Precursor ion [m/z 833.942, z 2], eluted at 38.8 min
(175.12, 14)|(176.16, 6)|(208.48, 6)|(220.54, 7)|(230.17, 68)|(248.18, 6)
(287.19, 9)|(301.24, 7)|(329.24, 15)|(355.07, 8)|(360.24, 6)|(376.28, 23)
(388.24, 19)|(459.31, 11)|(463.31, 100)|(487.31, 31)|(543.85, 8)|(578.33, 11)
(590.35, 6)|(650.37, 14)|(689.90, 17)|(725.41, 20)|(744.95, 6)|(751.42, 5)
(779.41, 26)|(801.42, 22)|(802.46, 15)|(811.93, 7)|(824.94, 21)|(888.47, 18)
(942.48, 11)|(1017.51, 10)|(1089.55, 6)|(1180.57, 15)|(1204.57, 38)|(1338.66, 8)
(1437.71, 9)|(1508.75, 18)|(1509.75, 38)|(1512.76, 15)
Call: [TMT6plex]-GTVYEYFDSK[TMT6plex], probability 99%
PTMs: a TMT 6/10/11-plex tag on the N-terminus and a TMT 6/10/11-plex tag on K10
Chemical formula: C72[13C]8H117N13[15N]2O23
Theoretical neutral mass: 1665.8656 Da
Matched intensity: 63%
Backbone bonds with an ion: 9 of 9
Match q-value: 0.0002
Observed mass: 1665.869 Da
Matched peaks: 230.17 (cleaved tag), 287.19 (b1), 360.24 (a2), 376.28 (y1), 388.24 (b2), 459.31 (a3), 463.31 (y2), 487.31 (b3), 578.33 (y3), 650.37 (b4), 751.42 (a5), 779.41 (b5), 824.94 (prec-H2O 2+), 888.47 (y5), 942.48 (b6), 1017.51 (y6), 1089.55 (b7), 1180.57 (y7), 1204.57 (b8)

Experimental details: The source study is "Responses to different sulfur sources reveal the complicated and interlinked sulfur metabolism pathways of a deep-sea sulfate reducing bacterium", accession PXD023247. The analysed material came from Oceanidesulfovibrio marinus. Experimental condition: run type: fraction series; strain: CS1; material: cells. The proteins were cleaved with trypsin. Spectra were recorded on Q Exactive Plus using HCD fragmentation.